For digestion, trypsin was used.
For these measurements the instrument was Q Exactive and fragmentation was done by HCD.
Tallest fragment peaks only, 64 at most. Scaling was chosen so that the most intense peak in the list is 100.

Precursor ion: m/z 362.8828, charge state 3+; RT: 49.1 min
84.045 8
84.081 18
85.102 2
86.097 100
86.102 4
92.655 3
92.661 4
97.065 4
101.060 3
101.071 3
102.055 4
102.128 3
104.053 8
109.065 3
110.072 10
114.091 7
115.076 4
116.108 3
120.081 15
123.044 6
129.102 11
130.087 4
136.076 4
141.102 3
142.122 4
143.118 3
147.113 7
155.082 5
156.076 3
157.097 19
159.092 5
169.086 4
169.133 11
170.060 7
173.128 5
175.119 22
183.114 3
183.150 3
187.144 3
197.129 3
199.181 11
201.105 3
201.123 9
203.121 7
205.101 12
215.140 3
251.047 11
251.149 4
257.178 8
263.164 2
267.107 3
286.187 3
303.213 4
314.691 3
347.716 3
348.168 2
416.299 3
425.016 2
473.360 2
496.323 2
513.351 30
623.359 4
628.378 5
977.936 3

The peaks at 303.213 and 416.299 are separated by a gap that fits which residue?
The residue matching the gap of 113.086 is leucine or isoleucine (L/I), residue mass 113.084.

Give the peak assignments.
y1+ +R at 175.119, y2+ +K at 303.213, y3+ +I at 416.299, y4+ +P at 513.351, y4++ at 257.178, y5+ +D at 628.378, y5++ at 314.691, y2-NH3+ at 286.187, y4-NH3+ at 496.323, a2+ at 199.181, internal LT-CO at 187.144, internal LT-H2O at 197.129, internal LT at 215.140, imm(K-NH3) at 84.081, imm(L/I) at 86.097, imm(M) at 104.053

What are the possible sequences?
#1 LLTMDPIKR, probability 98%

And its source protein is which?
Cyclin-dependent kinase 8 (CDK8, P49336), residues 315 to 323.

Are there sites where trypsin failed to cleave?
It contains 1, located after K8.

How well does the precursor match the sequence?
m/z calculated: 362.8828. Resulting error: -0.1 ppm.